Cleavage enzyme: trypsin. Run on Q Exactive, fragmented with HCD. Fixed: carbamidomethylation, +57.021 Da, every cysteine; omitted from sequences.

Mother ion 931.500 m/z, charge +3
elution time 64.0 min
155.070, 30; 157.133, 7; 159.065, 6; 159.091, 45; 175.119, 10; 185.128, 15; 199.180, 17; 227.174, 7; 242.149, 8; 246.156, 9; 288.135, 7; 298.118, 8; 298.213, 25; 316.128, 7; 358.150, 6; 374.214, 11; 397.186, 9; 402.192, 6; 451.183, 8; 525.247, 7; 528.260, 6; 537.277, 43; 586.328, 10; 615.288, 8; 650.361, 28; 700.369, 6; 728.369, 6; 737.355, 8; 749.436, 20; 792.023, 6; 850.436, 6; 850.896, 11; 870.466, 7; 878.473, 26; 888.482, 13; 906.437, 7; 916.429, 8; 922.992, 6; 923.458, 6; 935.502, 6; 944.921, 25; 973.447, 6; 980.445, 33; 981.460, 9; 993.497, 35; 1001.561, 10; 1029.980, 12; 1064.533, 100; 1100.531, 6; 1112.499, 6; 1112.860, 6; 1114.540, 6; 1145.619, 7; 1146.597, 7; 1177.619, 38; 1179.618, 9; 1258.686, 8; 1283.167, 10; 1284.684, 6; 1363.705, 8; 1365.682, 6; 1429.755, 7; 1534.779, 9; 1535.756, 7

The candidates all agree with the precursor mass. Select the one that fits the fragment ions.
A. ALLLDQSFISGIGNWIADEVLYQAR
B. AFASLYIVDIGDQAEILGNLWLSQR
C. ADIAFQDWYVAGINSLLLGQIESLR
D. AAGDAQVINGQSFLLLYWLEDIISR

(A)

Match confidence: probable
Peak identities: y1 (175.119); y2 (246.156); y3 (374.214); y4 (537.277); y5 (650.361); y6 (749.436); y7 (878.473); y8 (993.497); y9 (1064.533); y10 (1177.619); y11 (1363.705); y13 (1534.779); b2 (185.128); b3 (298.213); b8 (888.482); b9 (1001.561); b11 (1145.619); b12 (1258.686); b14 (1429.755); b8-H2O (870.466); a2 (157.133); internal LL-CO (199.180); internal LL (227.174); internal GNW (358.150); imm(W) (159.091)